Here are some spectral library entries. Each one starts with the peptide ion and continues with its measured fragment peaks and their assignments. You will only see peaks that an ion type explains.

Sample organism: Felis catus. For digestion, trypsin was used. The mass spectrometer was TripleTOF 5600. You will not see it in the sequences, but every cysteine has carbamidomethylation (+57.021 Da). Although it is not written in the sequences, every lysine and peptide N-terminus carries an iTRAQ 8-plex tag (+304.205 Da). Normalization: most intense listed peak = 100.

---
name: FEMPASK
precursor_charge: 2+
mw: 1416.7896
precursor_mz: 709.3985
masses: [305.214,451.322,452.276,538.343,581.321,684.369,706.438,712.362,966.526,1417.797]
heights: [10,8,13,3,16,5,15,14,7,100]
assignment: ["intact tag","y1","b1","y2","b2","a3","y4","b3","y6","precursor"]
Match confidence: 95%

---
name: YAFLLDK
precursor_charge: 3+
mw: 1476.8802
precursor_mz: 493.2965
masses: [136.078,305.210,440.276,451.317,468.279,511.305,539.313,566.339,658.396,679.419,686.377,771.464,799.458]
heights: [34,29,15,71,86,15,100,46,12,18,44,5,17]
assignment: ["immonium Y","intact tag","a1","y1","b1","a2","b2","y2","a3","y3","b3","a4","b4"]
Match confidence: 99%

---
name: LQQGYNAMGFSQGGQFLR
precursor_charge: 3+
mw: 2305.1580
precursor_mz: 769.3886
masses: [136.076,158.092,175.118,186.085,243.109,271.175,278.114,288.200,418.243,418.294,546.362,620.354,674.407,677.366,714.402,731.431,805.444,866.501,892.451,894.505,1008.535,1061.552,1079.529,1079.572,1096.563,1227.600]
heights: [56,14,67,20,10,12,12,12,11,100,22,10,38,72,13,38,27,13,81,16,41,11,18,24,84,22]
assignment: ["immonium Y","y1-NH3","y1","internal-QG","internal-QGG","y2-NH3","internal-YN","y2","y3-NH3","b1","b2","y5","b3","y6","b4-NH3","b4","y7","a5","y8","b5","b6","b7-H2O","y10-NH3","b7","y10","y11"]
Match confidence: 99%

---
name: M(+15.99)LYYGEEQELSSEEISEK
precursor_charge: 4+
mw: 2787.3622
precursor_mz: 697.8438
masses: [102.055,136.076,189.087,201.124,217.082,221.093,240.097,241.081,258.108,259.091,305.210,346.125,387.149,451.315,452.242,537.328,562.346,565.333,580.353,667.388,700.393,728.395,780.475,891.465,948.466,1077.528,1206.579,1463.642]
heights: [17,91,16,10,19,10,23,26,25,20,28,13,10,74,84,12,11,79,23,100,15,47,13,33,17,26,13,11]
assignment: ["immonium E","immonium Y","internal-SE-CO","internal-LS","internal-SE","internal-YG","internal-EQ-H2O","internal-EE-H2O","internal-EQ","internal-EE","intact tag","internal-SEE","internal-EEQ","y1","b1","a2","y2-H2O","b2","y2","y3","a3","b3","y4","b4","b5","b6","b7","b9"]
Match confidence: 99%

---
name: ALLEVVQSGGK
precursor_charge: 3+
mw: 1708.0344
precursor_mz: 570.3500
masses: [102.056,198.089,211.108,216.100,228.134,229.119,243.134,305.211,348.256,376.248,451.315,461.339,489.333,508.339,565.360,574.427,602.418,652.392,703.461,731.461,762.443,763.428,780.441,830.531,879.531,929.581]
heights: [5,3,2,2,4,2,4,10,3,43,15,8,55,10,21,6,43,25,8,100,3,11,5,37,2,4]
assignment: ["immonium E","internal-QS-H2O","internal-EV-H2O","internal-QS","internal-VQ","internal-EV","internal-LE","intact tag","a1","b1","y1","a2","b2","y2","y3","a3","b3","y4","a4","b4","y5-H2O","y5-NH3","y5","b5","y6","b6"]
Match confidence: 99%

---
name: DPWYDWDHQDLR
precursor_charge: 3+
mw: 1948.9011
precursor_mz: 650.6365
masses: [110.074,136.078,159.094,175.120,271.180,284.141,288.206,305.211,403.229,420.237,517.293,531.286,562.232,668.347,675.374,703.366,783.372,969.444,981.446,1084.477,1247.560]
heights: [18,37,50,20,6,10,68,8,5,100,13,7,4,27,7,10,8,6,3,10,6]
assignment: ["immonium H","immonium Y","immonium W","y1","y2-NH3","internal-PW","y2","intact tag","y3","b1","b2","y4","internal-PWYD","y5","a3","b3","y6","y7","b5","y8","y9"]
Match confidence: 99%